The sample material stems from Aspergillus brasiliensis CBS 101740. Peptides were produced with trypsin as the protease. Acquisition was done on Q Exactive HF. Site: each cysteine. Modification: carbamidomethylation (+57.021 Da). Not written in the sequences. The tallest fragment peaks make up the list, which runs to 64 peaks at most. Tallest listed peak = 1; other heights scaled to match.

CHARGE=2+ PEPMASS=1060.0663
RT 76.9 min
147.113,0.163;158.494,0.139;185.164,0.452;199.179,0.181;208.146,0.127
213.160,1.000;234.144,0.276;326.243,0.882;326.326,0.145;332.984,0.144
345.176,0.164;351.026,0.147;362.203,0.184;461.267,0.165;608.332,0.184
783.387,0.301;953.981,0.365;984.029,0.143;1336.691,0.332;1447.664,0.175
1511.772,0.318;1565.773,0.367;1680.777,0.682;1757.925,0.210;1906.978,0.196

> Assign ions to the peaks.
147.113 (y1 +K), 234.144 (y2 +S), 362.203 (y3 +Q), 461.267 (y4 +V), 608.332 (y5 +F), 1336.691 (y11), 1565.773 (y14 +GGD), 783.387 (y14 2+), 1680.777 (y15 +D), 1906.978 (y17 +LI), 953.981 (y17 2+), 213.160 (b2 +VI), 326.243 (b3 +L), 1511.772 (b14), 1757.925 (b16 +FV), 345.176 (y3-NH3), 185.164 (a2)

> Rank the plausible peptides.
VILIDGGDSAWRLDFVQSK [99%]

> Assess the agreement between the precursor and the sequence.
The m/z calculates to 1060.0628, so the error is +3.3 ppm.

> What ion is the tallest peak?
The peak at m/z 213.160 belongs to b2, i.e. the first 2 residues (VI), charge 1+.

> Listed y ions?
y1, y2, y3, y4, y5, y11, y14, y15 and y17.

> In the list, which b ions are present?
b2, b3, b14 and b16.